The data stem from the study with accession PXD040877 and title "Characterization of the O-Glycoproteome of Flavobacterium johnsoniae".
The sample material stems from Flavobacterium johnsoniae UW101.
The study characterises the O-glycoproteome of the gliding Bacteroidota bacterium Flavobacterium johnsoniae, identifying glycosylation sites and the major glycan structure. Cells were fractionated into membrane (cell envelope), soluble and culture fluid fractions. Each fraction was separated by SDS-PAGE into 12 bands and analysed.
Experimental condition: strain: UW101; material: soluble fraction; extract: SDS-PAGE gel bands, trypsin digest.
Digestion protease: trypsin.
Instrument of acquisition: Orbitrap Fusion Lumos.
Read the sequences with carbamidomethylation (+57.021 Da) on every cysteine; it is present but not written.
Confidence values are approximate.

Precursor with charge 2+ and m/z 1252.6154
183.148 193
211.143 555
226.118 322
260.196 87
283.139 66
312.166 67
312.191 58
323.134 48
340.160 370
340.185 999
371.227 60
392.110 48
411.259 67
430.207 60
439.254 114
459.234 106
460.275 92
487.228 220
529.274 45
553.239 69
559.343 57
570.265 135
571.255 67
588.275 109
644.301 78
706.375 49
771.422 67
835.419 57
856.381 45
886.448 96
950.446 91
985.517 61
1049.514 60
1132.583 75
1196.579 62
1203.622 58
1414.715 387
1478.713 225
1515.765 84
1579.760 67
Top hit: [Delta:H(2)C(2)]-IAEVPQNFTPNAFVDEM[Oxidation]VAELK
Confidence: 0.85
Competing matches: something unlisted (0.15)
Precursor mass error: -5.7 ppm
Backbone bonds with an ion: 13 of 21
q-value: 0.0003
Protein: GMP synthase [glutamine-hydrolyzing] (guaA, A5FHB4)
Protein positions: 187-208
Neutral mass: 2503.216 Da
Residues the ladder does not order: I1-A2, P5-F8, P10-A12, A19-E20, L21-K22
Interpreted peaks:
183.148  a2
211.143  b2
226.118  PQ internal
260.196  y2
283.139  PNA internal
312.191  a3
340.160  PQN internal
340.185  b3
371.227  y3-H2O
392.110  DEM[Oxidation] internal
411.259  a4
430.207  PNAF internal
439.254  b4
460.275  y4
487.228  PQNF internal
529.274  PNAFV internal
559.343  y5
588.275  PQNFT internal
644.301  PNAFVD internal
706.375  y6
771.422  y7-CH4SO
835.419  y7
886.448  y8-CH4SO
950.446  y8
985.517  y9-CH4SO
1049.514  y9
1132.583  y10-CH4SO
1196.579  y10
1203.622  y11-CH4SO
1414.715  y13-CH4SO
1478.713  y13
1515.765  y14-CH4SO
1579.760  y14